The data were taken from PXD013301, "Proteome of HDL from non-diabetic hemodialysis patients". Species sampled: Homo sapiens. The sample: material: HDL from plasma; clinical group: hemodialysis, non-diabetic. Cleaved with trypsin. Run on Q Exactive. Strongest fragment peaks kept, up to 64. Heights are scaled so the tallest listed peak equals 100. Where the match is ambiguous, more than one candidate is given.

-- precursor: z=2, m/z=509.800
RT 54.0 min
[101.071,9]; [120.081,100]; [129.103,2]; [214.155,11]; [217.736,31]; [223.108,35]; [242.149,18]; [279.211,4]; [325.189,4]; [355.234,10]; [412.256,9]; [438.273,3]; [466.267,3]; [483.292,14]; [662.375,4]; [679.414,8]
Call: [Carbamidomethyl]-ALLGALTVFG
Estimated confidence: 70%
Matched peaks: a1 = 101.071, F immonium = 120.081, a2 = 214.155, y2 = 223.108, b2 = 242.149, b3 = 355.234, b4 = 412.256, b5 = 483.292, b7-H2O = 679.414